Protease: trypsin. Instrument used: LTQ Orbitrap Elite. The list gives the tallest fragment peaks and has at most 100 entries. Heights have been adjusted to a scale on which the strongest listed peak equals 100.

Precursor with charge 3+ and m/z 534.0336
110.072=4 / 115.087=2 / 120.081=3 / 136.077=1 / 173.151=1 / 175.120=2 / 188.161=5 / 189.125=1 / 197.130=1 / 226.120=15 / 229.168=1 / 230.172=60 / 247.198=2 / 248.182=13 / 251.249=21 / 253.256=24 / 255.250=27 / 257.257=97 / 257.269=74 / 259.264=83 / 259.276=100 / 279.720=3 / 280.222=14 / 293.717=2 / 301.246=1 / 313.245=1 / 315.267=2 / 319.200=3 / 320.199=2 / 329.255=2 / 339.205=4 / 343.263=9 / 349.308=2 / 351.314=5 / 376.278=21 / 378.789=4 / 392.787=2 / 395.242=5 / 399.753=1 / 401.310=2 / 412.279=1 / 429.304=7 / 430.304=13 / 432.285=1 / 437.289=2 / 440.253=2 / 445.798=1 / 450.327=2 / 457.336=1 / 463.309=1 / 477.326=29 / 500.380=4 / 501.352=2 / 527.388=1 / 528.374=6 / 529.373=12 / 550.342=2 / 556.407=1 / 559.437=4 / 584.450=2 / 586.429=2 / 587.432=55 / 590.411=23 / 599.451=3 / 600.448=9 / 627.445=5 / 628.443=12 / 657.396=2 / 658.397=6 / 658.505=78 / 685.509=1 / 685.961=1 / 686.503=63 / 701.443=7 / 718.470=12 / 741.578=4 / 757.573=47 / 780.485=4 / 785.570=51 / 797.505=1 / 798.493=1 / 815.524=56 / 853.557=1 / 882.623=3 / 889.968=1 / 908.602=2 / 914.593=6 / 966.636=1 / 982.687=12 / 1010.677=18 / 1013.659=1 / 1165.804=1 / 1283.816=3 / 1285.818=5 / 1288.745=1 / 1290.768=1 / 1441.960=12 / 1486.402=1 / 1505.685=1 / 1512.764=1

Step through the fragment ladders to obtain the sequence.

The neutral mass of the precursor (m/z 534.0336, 3+) is 1599.079 Da.

y-ion ladder, read starting at the C-terminus, from H2O plus a proton (19.018):
y1 376.278: +357.260 = K(+229.16)
y2 477.326: +101.048 = T
y3 590.411: +113.085 = L/I
y4 718.470: +128.059 = Q
y5 815.524: +97.054 = P
y6 914.593: +99.069 = V
y7 1013.659: +99.066 = V
Remainder from the last y ion to MH+: 586.43 = K(+229.16) with the terminal +229.16

For the b series, read from the N-terminus and start from a proton (1.007):
b1 587.432: +586.425 = K(+229.16) with the terminal +229.16
b2 686.503: +99.071 = V
b3 785.570: +99.067 = V
b4 882.623: +97.053 = P
b5 1010.677: +128.054 = Q
From: last b ion; to: whole peptide (MH+ - H2O); difference: 571.40 = residues left unassigned

The assignment is (tmt)-K(tmt)VVPQLTK(tmt), and calculation gives its mass as 1599.069 Da. The steps do not tell L from I, so the letters chosen there are not shown by the ladders.

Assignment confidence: 0.99
Interpreted peaks: 658.51 = a2, 686.50 = b2, 230.17 = cleaved tag, 815.52 = y5, 587.43 = b1, 785.57 = b3, 757.57 = a3, 477.33 = y2, 590.41 = y3, 376.28 = y1, 1010.68 = b5, 982.69 = a5, 718.47 = y4, 701.44 = y4-NH3, 914.59 = y6, 339.21 = int PQL, 559.44 = a1, 882.62 = b4, 440.25 = int PQLT, 798.49 = y5-NH3, 399.75 = y5-NH3++, 1013.66 = y7, 797.51 = y5-H2O